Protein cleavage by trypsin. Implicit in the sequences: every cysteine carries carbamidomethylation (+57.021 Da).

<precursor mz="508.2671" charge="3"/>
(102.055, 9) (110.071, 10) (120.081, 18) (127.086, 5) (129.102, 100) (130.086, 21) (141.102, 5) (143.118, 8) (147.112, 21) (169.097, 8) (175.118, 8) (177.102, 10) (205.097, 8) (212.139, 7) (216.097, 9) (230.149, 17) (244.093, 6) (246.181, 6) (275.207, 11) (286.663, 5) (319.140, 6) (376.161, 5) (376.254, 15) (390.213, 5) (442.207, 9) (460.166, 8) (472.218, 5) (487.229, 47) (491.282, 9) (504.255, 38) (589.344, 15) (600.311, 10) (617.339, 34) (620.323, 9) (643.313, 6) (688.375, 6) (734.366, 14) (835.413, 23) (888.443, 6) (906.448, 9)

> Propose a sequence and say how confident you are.
  KGFGNIATNEDTKK: 99%

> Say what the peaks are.
E immonium 102.06, F immonium 120.08, y1-H2O 129.10, y1-NH3 130.09, y1 147.11, b2-NH3 169.10, GF-CO internal 177.10, GF internal 205.10, TK-H2O internal 212.14, TN internal 216.10, TK internal 230.15, NE internal 244.09, y2 275.21, FGN internal 319.14, GFGN internal 376.16, y3 376.25, b4 390.21, TNED internal 460.17, b5-NH3 487.23, y4 491.28, b5 504.26, a6 589.34, b6-NH3 600.31, b6 617.34, y5 620.32, b7 688.38, y6 734.37, y7 835.41, y8-H2O 888.44, y8 906.45

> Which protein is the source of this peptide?
Fibrinogen beta chain (Fgb, P14480), residues 289 to 302.

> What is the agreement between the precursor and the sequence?
By calculation the m/z is 508.2669, which means an error of +0.5 ppm.

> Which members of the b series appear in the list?
b4, b5, b6 and b7.